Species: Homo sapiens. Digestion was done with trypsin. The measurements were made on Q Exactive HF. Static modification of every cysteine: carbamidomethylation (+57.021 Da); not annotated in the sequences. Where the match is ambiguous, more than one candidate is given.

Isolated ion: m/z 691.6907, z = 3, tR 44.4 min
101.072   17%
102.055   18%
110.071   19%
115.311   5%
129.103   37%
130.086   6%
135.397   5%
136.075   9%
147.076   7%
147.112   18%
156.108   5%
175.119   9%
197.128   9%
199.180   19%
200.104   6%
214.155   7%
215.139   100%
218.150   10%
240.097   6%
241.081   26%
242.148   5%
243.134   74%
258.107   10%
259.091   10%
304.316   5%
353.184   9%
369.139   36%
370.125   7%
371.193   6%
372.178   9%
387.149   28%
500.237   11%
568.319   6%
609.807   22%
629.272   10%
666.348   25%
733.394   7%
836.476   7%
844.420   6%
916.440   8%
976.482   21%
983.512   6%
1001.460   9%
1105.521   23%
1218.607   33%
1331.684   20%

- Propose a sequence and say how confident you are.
  LEEEQIILEDQNCKLAK (99%)

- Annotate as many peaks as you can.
  101.072 = imm Q, 102.055 = imm E, 129.103 = y1-H2O, 130.086 = y1-NH3, 147.112 = y1, 214.155 = internal QI-CO, 215.139 = a2, 218.150 = y2, 240.097 = internal EQ-H2O, 241.081 = internal EE-H2O, 242.148 = internal QI, 243.134 = b2, 258.107 = internal EQ, 259.091 = internal EE, 369.139 = internal EEQ-H2O, 371.193 = internal EQI, 372.178 = b3, 387.149 = internal EEQ, 609.807 = y10 2+, 629.272 = b5, 666.348 = y11 2+, 733.394 = y6, 844.420 = y7-NH3, 976.482 = y8, 1105.521 = y9, 1218.607 = y10, 1331.684 = y11

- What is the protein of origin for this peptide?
  Myosin-9 (MYH9, P35579), residues 976 to 992.

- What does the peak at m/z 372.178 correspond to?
  Ion: b3. m/z: 372.178. Corresponds to the first 3 residues (LEE), charge 1+.

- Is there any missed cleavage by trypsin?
  Missed after K14; count 1.